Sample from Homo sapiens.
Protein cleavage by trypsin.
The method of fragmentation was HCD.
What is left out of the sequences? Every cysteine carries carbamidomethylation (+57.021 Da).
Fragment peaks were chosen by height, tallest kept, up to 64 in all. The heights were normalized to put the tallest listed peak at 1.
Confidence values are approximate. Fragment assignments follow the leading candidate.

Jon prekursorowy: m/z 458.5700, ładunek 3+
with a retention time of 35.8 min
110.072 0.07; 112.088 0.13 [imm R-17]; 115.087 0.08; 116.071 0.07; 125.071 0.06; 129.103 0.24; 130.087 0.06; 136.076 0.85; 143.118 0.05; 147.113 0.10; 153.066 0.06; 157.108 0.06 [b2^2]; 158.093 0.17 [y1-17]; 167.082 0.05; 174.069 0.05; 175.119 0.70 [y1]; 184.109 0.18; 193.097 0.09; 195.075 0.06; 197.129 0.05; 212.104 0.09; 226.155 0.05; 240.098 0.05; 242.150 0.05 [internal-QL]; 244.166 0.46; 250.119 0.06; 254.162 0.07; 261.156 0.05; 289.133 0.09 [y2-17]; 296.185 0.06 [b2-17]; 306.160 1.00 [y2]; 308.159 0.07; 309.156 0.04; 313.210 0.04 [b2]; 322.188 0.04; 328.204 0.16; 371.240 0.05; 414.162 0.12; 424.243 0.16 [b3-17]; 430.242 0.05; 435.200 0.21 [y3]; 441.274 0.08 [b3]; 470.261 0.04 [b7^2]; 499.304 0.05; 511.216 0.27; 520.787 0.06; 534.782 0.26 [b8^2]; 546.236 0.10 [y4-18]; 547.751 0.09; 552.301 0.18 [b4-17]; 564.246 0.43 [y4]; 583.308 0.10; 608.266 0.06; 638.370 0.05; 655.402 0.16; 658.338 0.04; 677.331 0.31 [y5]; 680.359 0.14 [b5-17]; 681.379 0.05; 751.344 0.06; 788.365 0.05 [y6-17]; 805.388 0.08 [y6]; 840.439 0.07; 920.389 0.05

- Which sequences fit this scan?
  - RRQQQLEEMR (confidence 0.90)

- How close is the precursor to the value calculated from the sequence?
  The expected m/z is 458.5737, making the error -8.1 ppm.